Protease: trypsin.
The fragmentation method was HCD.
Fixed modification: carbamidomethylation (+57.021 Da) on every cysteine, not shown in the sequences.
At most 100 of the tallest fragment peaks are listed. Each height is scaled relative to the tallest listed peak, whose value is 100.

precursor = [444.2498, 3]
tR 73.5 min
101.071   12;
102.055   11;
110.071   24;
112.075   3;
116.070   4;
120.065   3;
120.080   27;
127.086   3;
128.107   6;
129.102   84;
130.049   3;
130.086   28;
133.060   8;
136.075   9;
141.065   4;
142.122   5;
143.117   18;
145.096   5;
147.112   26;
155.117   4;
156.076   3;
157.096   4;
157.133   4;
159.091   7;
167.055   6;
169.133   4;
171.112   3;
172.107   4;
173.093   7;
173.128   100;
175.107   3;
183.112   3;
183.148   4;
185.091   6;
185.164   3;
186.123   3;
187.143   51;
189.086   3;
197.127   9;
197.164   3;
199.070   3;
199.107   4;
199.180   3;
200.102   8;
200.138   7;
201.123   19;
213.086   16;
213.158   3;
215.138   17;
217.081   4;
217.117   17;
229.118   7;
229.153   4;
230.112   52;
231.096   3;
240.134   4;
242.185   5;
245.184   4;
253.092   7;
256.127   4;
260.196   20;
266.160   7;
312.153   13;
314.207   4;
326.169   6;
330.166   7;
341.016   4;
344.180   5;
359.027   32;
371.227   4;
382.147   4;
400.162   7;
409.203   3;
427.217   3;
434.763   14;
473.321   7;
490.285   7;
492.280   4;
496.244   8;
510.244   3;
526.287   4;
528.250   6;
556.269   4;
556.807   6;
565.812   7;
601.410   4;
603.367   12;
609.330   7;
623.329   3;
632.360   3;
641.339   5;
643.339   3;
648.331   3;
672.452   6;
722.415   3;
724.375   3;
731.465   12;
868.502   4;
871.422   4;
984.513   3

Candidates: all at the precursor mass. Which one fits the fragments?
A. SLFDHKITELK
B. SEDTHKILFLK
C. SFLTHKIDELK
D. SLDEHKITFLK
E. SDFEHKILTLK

SLFDHKITELK, candidate A. Matches (b and y ions) = 9 for A, 3 for B, 3 for C, 4 for D and 2 for E.

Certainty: high
Fragment matches: 147.112 y1+; 260.196 y2+; 490.285 y4+; 603.367 y5+; 731.465 y6+; 434.763 y7++; 492.280 y8++; 565.812 y9++; 201.123 b2+; 129.102 y1-H2O+; 130.086 y1-NH3+; 242.185 y2-H2O+; 371.227 y3-H2O+; 556.807 y9-H2O++; 183.112 b2-H2O+; 173.128 a2+; 326.169 internal ITE-H2O; 344.180 internal ITE; 400.162 internal FDH; 102.055 immonium E; 110.071 immonium H; 120.080 immonium F